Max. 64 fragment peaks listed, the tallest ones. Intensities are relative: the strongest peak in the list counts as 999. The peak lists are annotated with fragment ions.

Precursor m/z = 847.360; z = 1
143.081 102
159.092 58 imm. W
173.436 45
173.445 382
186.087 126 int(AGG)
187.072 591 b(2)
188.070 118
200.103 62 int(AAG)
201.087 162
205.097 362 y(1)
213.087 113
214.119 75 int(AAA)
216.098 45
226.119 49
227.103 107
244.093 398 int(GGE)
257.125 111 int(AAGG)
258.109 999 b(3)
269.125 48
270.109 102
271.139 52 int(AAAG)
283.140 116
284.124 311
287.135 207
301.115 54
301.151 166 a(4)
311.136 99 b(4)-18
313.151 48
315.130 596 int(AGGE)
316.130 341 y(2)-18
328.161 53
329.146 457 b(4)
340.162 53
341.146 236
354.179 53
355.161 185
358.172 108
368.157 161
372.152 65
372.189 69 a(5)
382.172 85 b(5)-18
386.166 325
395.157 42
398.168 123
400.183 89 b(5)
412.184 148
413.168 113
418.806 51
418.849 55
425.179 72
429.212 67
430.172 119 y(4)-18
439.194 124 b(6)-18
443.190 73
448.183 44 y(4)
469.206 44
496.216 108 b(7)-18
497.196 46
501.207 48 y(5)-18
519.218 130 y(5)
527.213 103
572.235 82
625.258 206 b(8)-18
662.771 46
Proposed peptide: GEAAAGGEW [0.99]
Mods: none
Theoretical neutral mass: 846.3508 Da
Share of listed intensity explained: 56%
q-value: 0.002
Measured neutral mass: 846.353 Da
Residues whose order the peaks leave open: G1-E2, G6-E8

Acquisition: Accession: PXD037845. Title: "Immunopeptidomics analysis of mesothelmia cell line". Origin (species): Homo sapiens. Take into account that no protease digestion was applied to these peptides. The mass spectrometer used for acquisition was Orbitrap Fusion.